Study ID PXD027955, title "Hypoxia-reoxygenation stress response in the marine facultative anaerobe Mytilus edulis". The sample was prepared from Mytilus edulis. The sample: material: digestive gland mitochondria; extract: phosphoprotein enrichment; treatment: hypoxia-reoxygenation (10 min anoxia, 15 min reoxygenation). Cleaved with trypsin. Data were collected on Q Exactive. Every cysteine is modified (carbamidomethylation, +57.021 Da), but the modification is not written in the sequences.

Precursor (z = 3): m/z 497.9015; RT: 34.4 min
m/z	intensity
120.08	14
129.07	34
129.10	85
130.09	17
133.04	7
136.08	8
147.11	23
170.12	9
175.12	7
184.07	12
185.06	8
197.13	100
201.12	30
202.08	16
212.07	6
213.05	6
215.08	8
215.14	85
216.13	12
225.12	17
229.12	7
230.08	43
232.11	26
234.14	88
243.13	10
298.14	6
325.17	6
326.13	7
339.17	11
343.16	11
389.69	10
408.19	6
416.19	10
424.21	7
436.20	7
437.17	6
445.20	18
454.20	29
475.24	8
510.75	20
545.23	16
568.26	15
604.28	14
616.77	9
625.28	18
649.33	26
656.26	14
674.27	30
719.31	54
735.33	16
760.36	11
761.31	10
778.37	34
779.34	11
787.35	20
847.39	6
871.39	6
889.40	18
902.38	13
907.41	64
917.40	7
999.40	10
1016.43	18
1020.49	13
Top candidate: EINDIEEGRSDSK - confident
Mods: none
Chemical formula: C59H98N18O27
Calculated mass: 1490.6849 Da
Matched intensity: 58%
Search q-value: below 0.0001
Precursor neutral mass: 1490.683 Da
Order not fixed by the main ion series: E1-I2, G8-D11
Explained peaks:
234.14 → y2
129.10 → y1-H2O
215.14 → a2
907.41 → y8
230.08 → internal ND
778.37 → y7
201.12 → internal DI-CO
454.20 → y8++
649.33 → y6
147.11 → y1
510.75 → y9++
445.20 → y8-H2O++
889.40 → y8-H2O
625.28 → y11++
225.12 → b2-H2O
130.09 → y1-NH3
202.08 → internal ND-CO
568.26 → y10++
1020.49 → y9
216.13 → y2-H2O
760.36 → y7-H2O
343.16 → internal IND
339.17 → b3-H2O
416.19 → internal GRSD
243.13 → b2
389.69 → y7++
616.77 → y11-NH3++
229.12 → internal DI
325.17 → y6++